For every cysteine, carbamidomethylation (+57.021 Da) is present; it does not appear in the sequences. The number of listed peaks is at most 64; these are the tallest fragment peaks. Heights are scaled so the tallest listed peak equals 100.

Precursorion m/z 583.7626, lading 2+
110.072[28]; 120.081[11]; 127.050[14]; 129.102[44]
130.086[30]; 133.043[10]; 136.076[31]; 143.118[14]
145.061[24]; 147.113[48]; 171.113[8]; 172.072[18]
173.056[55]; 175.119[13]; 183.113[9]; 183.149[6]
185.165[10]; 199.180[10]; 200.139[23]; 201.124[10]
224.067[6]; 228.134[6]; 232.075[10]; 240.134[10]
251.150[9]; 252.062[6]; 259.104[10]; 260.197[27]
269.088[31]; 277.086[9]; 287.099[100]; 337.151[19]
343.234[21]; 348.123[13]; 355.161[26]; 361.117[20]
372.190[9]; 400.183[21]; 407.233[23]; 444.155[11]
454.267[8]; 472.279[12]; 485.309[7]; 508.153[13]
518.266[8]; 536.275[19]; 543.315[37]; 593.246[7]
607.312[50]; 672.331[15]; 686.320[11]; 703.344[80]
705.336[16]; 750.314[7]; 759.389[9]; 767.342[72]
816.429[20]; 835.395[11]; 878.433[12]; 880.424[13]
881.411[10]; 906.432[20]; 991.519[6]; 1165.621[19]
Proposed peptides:
* DGNICAEM(ox)LK, 0.99
Modified residues: oxidation on M8; Calculated mass: 1165.5107 Da; Error: -0.1 ppm; Neutral mass: 1165.511 Da; Stretches of unproven order: D1-G2
Fragment ions:
y1 147.113
y2 260.197
y3 407.233
y4 536.275
y5 607.312
y6 767.342
y7 880.424
b2 173.056
b3 287.099
b4 400.183
y1-H2O 129.102
y1-NH3 130.086
y3-CH4SO 343.234
y4-CH4SO 472.279
y4-H2O 518.266
y5-CH4SO 543.315
y6-CH4SO 703.344
y6-NH3 750.314
y7-CH4SO 816.429
b3-H2O 269.088
a2 145.061
a3 259.104
a4 372.190
int(GN) 172.072
int(NI-CO) 200.139
int(NI) 228.134
int(CA) 232.075
int(EM(ox)) 277.086
int(AEM(ox)) 348.123
int(CAE) 361.117
int(CAEM(ox)) 508.153
imm. C(cam) 133.043

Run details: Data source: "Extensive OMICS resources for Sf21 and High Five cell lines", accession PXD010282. Species listed for the study: Spodoptera frugiperda and Trichoplusia ni. Recorded for this sample: strain: Sf21; material: cells; extract: tryptic peptides, high pH reversed-phase prefractionated; method: MaxQuant Andromeda peak list, HCD FTMS. Enzyme: trypsin. Peaks come from MaxQuant's processed lists, in which most multiply charged fragments are given as 1+.